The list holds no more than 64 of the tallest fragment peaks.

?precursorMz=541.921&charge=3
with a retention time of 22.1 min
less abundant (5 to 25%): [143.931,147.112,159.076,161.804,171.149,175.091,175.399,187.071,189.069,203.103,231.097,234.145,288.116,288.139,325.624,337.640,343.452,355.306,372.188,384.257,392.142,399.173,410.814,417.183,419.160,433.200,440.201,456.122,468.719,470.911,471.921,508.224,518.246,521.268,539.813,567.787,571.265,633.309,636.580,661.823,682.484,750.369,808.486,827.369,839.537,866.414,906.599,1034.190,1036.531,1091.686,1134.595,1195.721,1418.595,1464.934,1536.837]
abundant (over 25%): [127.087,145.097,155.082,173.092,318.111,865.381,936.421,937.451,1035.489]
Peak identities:
* 147.112 = y_1
* 234.145 = y_2
* 508.224 = y_4
* 750.369 = y_5
* 865.381 = y_6
* 433.200 = y_6++
* 936.421 = y_7
* 468.719 = y_7++
* 1035.489 = y_8
* 518.246 = y_8++
* 1134.595 = y_9
* 567.787 = y_9++
* 633.309 = y_10++
* 661.823 = y_11++
* 173.092 = b_2
* 155.082 = b_2-H2O
* 571.265 = b_6-H2O
* 145.097 = a_2
* 159.076 = internal EG-CO
* 187.071 = internal EG
* 189.069 = internal GM
* 203.103 = internal TE-CO
* 231.097 = internal TE
* 288.116 = internal TEG
* 288.139 = internal GMV
* 318.111 = internal EGM
* 417.183 = internal EGMV
* 419.160 = internal TEGM
First choice: ATEGMVVADK[GG]NC[Carbamidomethyl]SK
Confidence: 90%
Next best: ATEGMVVADKNC[Carbamidomethyl]SK[GG] [5%]
Positional isomers that this scan does not fully resolve.
Modified residues: a diglycine remnant of ubiquitin on K10 and carbamidomethylation on C12 | Formula: C64H110N20O25S2 | Monoisotopic mass: 1622.7392 Da | Share of listed intensity explained: 64% | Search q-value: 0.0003 | Protein's organism: Homo sapiens | Order not fixed by the main ion series: A1-T2, N11-C12

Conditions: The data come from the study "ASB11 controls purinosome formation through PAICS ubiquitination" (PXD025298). In terms of species, the sample is from Homo sapiens. Sample details: material: kidney cells; treatment: proteasome inhibitor MG132; dose: 1 mM; time: 16 hours; medium: SILAC DMEM with 10% dialyzed fetal bovine serum; extract: K-ε-GG ubiquitin remnant peptide enrichment; method: SILAC (heavy Arg10/Lys6 vs light), Orbitrap Elite; silac mix: ASB11 overexpression (heavy) vs empty vector (light). For digestion, trypsin was used. These are HCD spectra.